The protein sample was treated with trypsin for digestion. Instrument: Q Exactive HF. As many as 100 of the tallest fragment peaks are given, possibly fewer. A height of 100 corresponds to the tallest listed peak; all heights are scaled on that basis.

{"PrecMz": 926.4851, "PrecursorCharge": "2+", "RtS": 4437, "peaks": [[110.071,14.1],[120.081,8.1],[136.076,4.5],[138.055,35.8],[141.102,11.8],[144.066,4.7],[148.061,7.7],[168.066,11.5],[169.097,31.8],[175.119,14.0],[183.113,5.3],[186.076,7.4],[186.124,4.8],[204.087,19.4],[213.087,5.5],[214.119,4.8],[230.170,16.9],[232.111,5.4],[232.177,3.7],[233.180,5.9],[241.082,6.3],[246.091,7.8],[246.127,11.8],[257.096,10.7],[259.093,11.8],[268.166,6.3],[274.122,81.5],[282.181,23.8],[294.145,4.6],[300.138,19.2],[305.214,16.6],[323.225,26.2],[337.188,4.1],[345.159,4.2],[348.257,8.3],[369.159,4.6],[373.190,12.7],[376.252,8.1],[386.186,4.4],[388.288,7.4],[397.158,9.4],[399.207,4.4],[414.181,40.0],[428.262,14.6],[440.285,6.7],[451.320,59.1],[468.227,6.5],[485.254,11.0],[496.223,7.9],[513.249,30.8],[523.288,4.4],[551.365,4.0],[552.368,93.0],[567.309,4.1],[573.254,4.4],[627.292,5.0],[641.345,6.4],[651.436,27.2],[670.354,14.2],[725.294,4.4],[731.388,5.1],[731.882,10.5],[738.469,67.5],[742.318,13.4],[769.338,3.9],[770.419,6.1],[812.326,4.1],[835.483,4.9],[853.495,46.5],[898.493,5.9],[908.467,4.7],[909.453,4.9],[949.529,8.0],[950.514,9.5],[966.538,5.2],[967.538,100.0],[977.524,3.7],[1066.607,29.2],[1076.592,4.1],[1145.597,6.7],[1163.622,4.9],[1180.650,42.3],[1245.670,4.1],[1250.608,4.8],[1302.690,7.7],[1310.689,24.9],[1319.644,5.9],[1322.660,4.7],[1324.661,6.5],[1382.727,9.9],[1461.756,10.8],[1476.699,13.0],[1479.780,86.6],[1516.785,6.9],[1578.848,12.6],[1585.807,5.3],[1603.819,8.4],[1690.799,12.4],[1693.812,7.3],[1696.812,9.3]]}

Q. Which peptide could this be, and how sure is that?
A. LC[Carbamidomethyl]VPAMNVNDSVTK[TMTpro] - confident

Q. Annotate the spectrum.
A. 967.538 = y6, 552.368 = y2, 1479.780 = y11, 274.122 = b2, 738.469 = y4, 451.320 = y1, 853.495 = y5, 1180.650 = y8, 414.181 = internal-PAMN, 169.097 = internal-PA, 513.249 = internal-PAMNV, 1066.607 = y7, 651.436 = y3, 300.138 = internal-PAM, 305.214 = whole tag, 373.190 = b3, 1578.848 = y12, 141.102 = internal-PA-28, 246.127 = a2, 731.882 = y11-17^2, 1382.727 = y10, 950.514 = y6-17, 949.529 = y6-18, 246.091 = internal-MN, 268.166 = internal-VPA, 731.388 = y11-18^2, 627.292 = internal-PAMNVN, 835.483 = y5-18, 1163.622 = y8-17, 186.124 = internal-NV-28, 214.119 = internal-NV, 399.207 = internal-VPAM, 345.159 = internal-MNV, 769.338 = b7-17

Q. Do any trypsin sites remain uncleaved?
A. None were missed.

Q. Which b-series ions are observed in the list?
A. b2 and b3.

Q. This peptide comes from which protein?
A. S-adenosylhomocysteine hydrolase-like protein 1 (Ahcyl1, B5DFN2), residues 224 to 237; the same sequence is also encoded elsewhere (other genes: 1).